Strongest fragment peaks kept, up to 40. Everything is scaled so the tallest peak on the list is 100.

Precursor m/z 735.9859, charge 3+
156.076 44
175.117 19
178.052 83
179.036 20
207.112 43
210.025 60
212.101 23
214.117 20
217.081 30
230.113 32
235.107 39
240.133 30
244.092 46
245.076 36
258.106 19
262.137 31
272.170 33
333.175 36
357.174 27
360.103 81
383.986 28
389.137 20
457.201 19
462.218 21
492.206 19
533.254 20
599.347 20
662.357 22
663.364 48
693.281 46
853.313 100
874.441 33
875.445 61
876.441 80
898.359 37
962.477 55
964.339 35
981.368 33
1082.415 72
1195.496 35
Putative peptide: YAEQYNEILTQC(+57.02)C(+57.02)AEADK
Est. probability: 99%
Alternatives: none found
Mods: carbamidomethylation on C12 and carbamidomethylation on C13
Chemical formula: C92H140N24O35S2
Calculated monoisotopic mass: 2204.9354 Da
Mass error: +0.2 ppm
Bond coverage: 12 of 17
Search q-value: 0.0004
Protein: Albumin (Alb, P07724)
Residues: 181-198
Organism: Mus musculus
Specificity: one end was not made by the enzyme
Order taken from the database: Y1-A2, E3-Q4, Y5-E7, D17-K18
Interpreted peaks: 207.112 a2, 235.107 b2, 262.137 y2, 333.175 y3, 357.174 int. NEI, 462.218 y4, 492.206 b4, 533.254 y5, 693.281 y6, 853.313 y7, 898.359 b7, 964.339 y8-NH3, 981.368 y8, 1082.415 y9, 1195.496 y10

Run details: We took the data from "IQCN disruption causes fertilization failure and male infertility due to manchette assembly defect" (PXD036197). Sample source (organism): Mus musculus. Digestion enzyme: trypsin. Spectra were acquired on Q Exactive HF. Note that fragments of known charge are reported as if singly charged.